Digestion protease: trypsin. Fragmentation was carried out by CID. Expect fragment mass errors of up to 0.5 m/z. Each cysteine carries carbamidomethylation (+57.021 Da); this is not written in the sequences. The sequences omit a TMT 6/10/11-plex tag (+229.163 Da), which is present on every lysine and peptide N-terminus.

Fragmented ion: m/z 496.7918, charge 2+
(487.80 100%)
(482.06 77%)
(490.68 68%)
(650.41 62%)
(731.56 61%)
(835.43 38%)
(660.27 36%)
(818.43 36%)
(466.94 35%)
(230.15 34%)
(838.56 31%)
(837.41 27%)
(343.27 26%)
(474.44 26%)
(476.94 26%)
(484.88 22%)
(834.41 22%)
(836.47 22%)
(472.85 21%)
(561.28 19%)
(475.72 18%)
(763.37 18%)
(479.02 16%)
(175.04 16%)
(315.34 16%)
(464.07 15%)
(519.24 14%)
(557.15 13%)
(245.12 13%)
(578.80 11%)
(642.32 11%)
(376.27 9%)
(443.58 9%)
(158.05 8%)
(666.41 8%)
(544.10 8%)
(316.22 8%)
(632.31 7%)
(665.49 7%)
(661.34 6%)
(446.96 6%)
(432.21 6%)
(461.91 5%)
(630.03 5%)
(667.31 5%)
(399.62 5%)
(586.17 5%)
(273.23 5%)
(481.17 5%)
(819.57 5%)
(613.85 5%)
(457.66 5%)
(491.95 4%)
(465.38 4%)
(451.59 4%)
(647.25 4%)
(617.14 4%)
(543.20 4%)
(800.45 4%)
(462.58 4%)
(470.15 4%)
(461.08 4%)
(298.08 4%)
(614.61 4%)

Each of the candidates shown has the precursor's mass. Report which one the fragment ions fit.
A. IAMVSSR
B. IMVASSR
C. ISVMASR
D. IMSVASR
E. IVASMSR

IMSVASR, option D.

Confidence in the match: 99%
Assigned peaks:
| m/z | ion |
|---|---|
| 158.05 | y1-17 |
| 175.04 | y1 |
| 245.12 | y2-17 |
| 315.34 | a1 |
| 343.27 | b1 |
| 432.21 | y4 |
| 474.44 | b2 |
| 487.80 | precursor-18^2 |
| 519.24 | y5 |
| 543.20 | b3-18 |
| 561.28 | b3 |
| 642.32 | b4-18 |
| 650.41 | y6 |
| 660.27 | b4 |
| 661.34 | b4 13C |
| 731.56 | b5 |
| 800.45 | b6-18 |
| 818.43 | b6 |
| 819.57 | b6 13C |